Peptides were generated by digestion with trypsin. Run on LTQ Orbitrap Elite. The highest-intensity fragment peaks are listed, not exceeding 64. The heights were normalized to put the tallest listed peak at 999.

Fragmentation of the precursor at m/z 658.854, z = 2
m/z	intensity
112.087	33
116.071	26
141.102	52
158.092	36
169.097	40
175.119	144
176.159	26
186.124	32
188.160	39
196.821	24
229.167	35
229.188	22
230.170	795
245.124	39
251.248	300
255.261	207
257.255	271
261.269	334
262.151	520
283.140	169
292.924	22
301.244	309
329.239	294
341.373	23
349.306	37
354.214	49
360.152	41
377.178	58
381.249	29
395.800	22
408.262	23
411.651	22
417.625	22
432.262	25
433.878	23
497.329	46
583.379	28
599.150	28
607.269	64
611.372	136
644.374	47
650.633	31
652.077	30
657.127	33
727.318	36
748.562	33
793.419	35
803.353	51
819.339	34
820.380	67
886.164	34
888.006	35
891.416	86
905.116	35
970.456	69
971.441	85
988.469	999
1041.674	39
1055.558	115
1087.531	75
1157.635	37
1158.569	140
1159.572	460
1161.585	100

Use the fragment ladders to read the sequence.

The precursor at m/z 658.854, charge 2+, has a neutral mass of 1315.693 Da.

The y series is read from the C-terminus and starts from water plus a proton (19.018):
y1 175.119: +156.101 = R
y2 262.151: +87.032 = S
y3 377.178: +115.027 = D
y5 607.269: +230.091 = possibly E + T, or M + V (order not shown)
y7 820.380: +213.111 = possibly G + R, or N + V (order not shown)
y8 891.416: +71.036 = A
y9 988.469: +97.053 = P
Delta mass, final y ion to intact peptide (MH+): 328.23 = V with the terminal +229.16

The b series goes from the N-terminus, and its starting value is a proton (1.007):
b1 329.239: +328.232 = V with the terminal +229.16
b3 497.329: +168.090 = possibly A + P (order not shown)
b4 611.372: +114.043 = N
b(n) 1055.558: +444.186 = a gap (residues unknown)
MH+ - H2O - last b ion: 243.13 = possibly R + S (order not shown)

Joining the ladders at b 611.372 and y 607.269: 99.07 = V

Partial sequence: (tmt)-VPANV[230.091 Da]DSR.

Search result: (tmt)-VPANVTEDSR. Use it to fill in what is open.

- TE: calculated 230.090, observed 230.091
Calculated mass 1315.693 Da; observed 1315.693 Da.

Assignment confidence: 0.99
Peak identities: [(175.119, "y1 +R"), (262.151, "y2 +S"), (377.178, "y3 +D"), (607.269, "y5 +TE"), (820.380, "y7 +NV"), (891.416, "y8 +A"), (988.469, "y9 +P"), (329.239, "b1 +(tmt)-V"), (497.329, "b3 +PA"), (611.372, "b4 +N"), (1055.558, "b8"), (158.092, "y1-NH3"), (245.124, "y2-NH3"), (360.152, "y3-NH3"), (803.353, "y7-NH3"), (970.456, "y9-H2O"), (971.441, "y9-NH3"), (301.244, "a1"), (583.379, "a4"), (141.102, "internal-PA-CO"), (169.097, "internal-PA"), (283.140, "internal-PAN"), (112.087, "Imm-R-NH3"), (230.170, "tag ion")]